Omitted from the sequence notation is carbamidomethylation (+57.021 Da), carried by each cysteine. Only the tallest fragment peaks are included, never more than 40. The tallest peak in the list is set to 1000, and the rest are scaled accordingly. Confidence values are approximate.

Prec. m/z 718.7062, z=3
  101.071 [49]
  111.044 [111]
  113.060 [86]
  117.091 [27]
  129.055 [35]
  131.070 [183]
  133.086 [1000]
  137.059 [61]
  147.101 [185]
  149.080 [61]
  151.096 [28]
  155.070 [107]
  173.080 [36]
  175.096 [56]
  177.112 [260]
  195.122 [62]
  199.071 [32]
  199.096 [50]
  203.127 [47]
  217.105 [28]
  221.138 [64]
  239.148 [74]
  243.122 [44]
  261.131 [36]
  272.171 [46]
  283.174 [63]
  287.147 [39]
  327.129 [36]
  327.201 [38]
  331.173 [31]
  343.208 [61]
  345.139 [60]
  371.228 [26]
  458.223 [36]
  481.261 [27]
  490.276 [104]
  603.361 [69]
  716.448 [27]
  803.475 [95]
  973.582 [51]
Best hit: DTQLYTDTTAAGISLLFAPR
Match confidence: 90%
Could also be: none
Modifications: none
Intensity explained: 19%
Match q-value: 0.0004
Peaks accounted for: imm Q at 101.071 | b_2-18 at 199.071 | y_2 at 272.171 | b_3-18 at 327.129 | y_3 at 343.208 | b_3 at 345.139 | b_4 at 458.223 | y_4 at 490.276 | y_5 at 603.361 | y_6 at 716.448 | y_7 at 803.475 | y_9 at 973.582

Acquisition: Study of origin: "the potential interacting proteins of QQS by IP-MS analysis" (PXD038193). The biological material was derived from Arabidopsis thaliana. Sample details: material: anthers; time: flower stage 12-15; genotype: QQS overexpression (35S:QQS-GFP); extract: anti-GFP immunoprecipitation. Protein cleavage by trypsin. Fragmentation: HCD; instrument: LTQ.